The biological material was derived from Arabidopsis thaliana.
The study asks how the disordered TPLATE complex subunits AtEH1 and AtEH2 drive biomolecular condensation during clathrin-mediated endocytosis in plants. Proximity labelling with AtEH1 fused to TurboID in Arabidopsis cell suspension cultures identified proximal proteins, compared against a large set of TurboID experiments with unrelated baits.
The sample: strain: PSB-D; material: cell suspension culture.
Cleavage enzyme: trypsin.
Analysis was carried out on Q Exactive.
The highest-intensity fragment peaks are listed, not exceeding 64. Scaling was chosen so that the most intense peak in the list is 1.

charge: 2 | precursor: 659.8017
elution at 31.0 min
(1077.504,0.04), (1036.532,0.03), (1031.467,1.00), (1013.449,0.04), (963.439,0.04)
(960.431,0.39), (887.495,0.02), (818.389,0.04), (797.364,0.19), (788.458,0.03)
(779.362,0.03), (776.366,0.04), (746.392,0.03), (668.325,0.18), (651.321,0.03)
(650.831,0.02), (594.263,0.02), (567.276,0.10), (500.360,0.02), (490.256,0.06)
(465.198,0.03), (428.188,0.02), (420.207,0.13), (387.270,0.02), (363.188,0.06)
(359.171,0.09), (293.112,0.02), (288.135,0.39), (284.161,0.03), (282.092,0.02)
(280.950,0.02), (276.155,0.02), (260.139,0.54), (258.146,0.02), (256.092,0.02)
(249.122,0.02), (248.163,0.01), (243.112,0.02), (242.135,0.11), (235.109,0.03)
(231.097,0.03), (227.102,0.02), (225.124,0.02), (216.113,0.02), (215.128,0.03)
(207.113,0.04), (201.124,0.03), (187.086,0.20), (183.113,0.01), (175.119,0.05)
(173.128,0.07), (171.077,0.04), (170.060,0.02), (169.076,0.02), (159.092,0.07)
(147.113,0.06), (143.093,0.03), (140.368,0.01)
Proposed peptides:
* TWAYETFGSEK (almost certain)
Modified residues: none
Formula: C61H83N13O20
Calculated monoisotopic mass: 1317.5877 Da
Mass error: +0.8 ppm
Bonds covered: 9 of 10
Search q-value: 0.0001
Precursor neutral mass: 1317.589 Da
Marked peaks: 1031.467 y9; 260.139 a2; 960.431 y8; 288.135 b2; 797.364 y7; 668.325 y6; 420.207 y4; 567.276 y5; 359.171 b3; 159.092 W immonium; 363.188 y3; 147.113 y1; 1013.449 y9-H2O; 207.113 internal AY-CO; 779.362 y7-H2O; 231.097 internal ET; 235.109 internal AY; 465.198 internal AYET; 258.146 y2-H2O; 293.112 internal YE; 249.122 internal TF; 276.155 y2